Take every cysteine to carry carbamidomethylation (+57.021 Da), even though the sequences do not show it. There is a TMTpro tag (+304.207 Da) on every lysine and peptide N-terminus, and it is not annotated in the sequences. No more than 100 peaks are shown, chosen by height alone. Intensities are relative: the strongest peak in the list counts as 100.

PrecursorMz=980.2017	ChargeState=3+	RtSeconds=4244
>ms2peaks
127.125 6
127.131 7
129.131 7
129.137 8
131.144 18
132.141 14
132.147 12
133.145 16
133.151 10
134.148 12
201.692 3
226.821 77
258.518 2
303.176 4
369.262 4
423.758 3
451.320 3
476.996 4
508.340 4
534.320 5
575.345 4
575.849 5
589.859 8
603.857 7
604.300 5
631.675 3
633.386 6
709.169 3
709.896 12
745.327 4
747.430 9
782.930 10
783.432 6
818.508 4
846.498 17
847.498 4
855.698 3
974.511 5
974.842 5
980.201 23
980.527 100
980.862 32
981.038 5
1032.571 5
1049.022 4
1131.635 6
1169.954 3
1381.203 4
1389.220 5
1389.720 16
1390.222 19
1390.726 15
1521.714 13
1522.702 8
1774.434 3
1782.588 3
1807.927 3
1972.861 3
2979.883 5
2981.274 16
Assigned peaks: y(2) = 303.176; y(5) = 604.300; y(7)(2+) = 575.345; y(12)(2+) = 782.930; y(14) = 1807.927; b(3) = 534.320; b(4) = 633.386; b(5) = 747.430; b(6) = 846.498; b(7) = 1032.571; b(8) = 1131.635; prec-NH3(3+) = 974.511; prec(3+) = 980.201; tag reporter = 127.125; tag reporter = 127.131; tag reporter = 129.131; tag reporter = 129.137; tag reporter = 131.144; tag reporter = 132.141; tag reporter = 132.147; tag reporter = 133.145; tag reporter = 133.151; tag reporter = 134.148; y(7)(2+)+i = 575.849; y(12)(2+)+i = 783.432; b(6)+i = 847.498; prec-NH3(3+)+i = 974.842
Top candidate: ATGVNVWVQDGSGVDKLTAEQR (prob. 0.90)
Explained intensity: 37%
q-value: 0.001
Order taken from the database: A1-G3, Q9-D10, G11-D15, K16-L17, T18-E20, Q21-R22

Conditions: Digested with trypsin. Spectra were acquired on Orbitrap Fusion Lumos.